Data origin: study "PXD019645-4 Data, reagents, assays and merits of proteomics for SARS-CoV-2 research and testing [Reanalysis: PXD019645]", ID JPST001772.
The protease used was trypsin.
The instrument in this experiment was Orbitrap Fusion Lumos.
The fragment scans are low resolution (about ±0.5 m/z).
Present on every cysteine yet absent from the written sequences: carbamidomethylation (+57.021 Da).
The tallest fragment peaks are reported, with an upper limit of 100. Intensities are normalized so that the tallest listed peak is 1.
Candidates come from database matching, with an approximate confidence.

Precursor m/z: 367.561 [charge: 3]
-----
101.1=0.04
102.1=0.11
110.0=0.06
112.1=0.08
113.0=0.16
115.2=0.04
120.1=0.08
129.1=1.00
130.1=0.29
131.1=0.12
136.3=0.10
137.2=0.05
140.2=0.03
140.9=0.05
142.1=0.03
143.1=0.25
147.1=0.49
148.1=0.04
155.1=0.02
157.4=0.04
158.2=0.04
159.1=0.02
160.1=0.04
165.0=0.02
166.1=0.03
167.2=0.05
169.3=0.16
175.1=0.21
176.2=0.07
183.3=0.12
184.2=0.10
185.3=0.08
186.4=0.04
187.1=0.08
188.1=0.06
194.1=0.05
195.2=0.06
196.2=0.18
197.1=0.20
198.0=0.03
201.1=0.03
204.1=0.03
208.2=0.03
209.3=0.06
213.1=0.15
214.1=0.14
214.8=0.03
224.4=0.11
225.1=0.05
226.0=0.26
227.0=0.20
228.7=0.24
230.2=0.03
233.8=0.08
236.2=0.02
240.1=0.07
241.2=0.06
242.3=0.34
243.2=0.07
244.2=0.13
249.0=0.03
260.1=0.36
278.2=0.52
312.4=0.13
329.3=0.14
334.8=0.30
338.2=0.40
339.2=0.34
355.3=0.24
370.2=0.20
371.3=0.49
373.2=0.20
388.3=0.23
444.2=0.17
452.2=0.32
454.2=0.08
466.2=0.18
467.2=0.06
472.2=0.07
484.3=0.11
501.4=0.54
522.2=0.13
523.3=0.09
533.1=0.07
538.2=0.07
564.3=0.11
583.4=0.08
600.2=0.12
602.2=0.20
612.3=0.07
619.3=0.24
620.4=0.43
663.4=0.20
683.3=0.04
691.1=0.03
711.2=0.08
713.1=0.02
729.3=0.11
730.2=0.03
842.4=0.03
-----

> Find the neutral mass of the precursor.
It is 1099.661 Da, since (m/z − 1.00728) × 3 gives that value.

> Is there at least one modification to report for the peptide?
No modifications to list.

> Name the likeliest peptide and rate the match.
KDKEVIQLK [99%]

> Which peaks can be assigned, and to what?
101.1: a1 | 129.1: y1-H2O | 147.1: y1 | 244.2: b2 | 260.1: y2 | 371.3: y3-NH3 | 388.3: y3 | 501.4: y4 | 729.3: y6 | 730.2: y6 M+1